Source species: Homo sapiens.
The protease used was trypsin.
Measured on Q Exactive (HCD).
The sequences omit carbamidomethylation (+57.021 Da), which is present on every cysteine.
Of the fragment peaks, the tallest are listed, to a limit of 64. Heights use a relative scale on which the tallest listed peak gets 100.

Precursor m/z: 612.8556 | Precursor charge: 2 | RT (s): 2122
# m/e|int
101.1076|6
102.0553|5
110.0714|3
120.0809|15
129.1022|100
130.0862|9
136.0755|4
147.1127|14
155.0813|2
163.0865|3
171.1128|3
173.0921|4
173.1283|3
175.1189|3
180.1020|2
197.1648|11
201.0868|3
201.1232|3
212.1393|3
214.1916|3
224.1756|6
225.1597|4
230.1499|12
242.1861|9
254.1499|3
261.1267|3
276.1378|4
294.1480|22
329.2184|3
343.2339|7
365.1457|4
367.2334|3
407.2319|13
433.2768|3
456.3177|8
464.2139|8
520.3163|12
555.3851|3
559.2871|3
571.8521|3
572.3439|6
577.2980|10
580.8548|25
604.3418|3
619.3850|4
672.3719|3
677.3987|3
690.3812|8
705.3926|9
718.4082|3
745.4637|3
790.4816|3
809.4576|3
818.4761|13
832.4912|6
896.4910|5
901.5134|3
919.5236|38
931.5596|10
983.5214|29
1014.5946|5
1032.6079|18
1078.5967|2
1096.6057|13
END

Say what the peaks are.
a1 101.1076
y1-H2O 129.1022
y1-NH3 130.0862
y1 147.1127
a2 214.1916
b2-H2O 224.1756
b2-NH3 225.1597
y2-CH4SO 230.1499
b2 242.1861
y2-H2O 276.1378
y2 294.1480
b3 329.2184
y3-CH4SO 343.2339
internal SSW(+3.99) 365.1457
y3 407.2319
y4-CH4SO 456.3177
internal SSW(+3.99)V 464.2139
y4 520.3163
y5-CH4SO 555.3851
precursor-CH4SO^2 580.8548
precursor-NH3^2 604.3418
y5 619.3850
a6 677.3987
b6 705.3926
y6-CH4SO 745.4637
a7 790.4816
y6 809.4576
b7 818.4761
y7-CH4SO 832.4912
y7 896.4910
y8-CH4SO 919.5236
b8 931.5596
y8 983.5214
b9-CH4SO 1014.5946
y9-CH4SO 1032.6079
b9 1078.5967
y9 1096.6057

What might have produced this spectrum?
KLSSW(+3.99)VLLM(+15.99)K
Confidence: 90%

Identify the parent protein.
Alpha-1-antitrypsin (SERPINA1, P01009), residues 258 to 267.

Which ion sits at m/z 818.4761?
That's b7 at m/z 818.4761, in other words the first 7 residues (KLSSWVL), charge 1+.

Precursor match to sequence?
Calculation gives m/z 612.8547, hence an error of +1.5 ppm.

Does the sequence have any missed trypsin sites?
Missed after K1; count 1.